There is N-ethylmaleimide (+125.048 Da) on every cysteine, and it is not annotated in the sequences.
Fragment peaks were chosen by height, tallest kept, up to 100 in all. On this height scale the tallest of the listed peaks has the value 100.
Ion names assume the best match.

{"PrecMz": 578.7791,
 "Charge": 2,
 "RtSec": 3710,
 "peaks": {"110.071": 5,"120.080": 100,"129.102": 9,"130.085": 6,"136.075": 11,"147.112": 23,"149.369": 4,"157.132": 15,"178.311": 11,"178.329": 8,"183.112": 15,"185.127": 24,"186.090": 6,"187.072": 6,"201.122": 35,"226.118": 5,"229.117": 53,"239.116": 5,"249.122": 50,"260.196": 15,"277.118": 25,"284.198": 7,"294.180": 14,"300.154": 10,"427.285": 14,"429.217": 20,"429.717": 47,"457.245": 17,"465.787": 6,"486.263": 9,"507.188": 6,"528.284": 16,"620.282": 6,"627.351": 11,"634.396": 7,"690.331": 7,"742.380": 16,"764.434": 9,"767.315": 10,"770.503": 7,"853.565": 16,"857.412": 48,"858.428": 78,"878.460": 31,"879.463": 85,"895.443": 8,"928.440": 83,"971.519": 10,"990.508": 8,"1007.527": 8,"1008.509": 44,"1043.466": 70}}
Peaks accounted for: y(1) (147.112); y(2) (294.180); y(3) (457.245); y(4) (528.284); y(5) (627.351); y(6) (742.380); y(7) (857.412); y(8) (928.440); y(9) (1043.466); b(2) (229.117); b(3) (300.154); y(1)-18 (129.102); y(1)-17 (130.085); a(2) (201.122); internal DA (187.072); Imm-F (120.080); Imm-Y (136.075)
Peptide matches:
  LDADDVAYFK	99%
Formula: C53H77N11O18 | Monoisotopic mass: 1155.5448 Da | Precursor error: -1.0 ppm | Intensity explained: 46% | Cleavages seen: 9 of 9 | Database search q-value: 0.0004 | Neutral mass: 1155.544 Da | Order taken from the database: none

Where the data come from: Species in the dataset: Yarrowia lipolytica and Rhodotorula toruloides. Conditions of this sample: strain: IFO0880; material: cells; method: label-free data-dependent acquisition, Orbitrap Fusion Lumos. Proteolytic enzyme: trypsin. Fragmentation = HCD.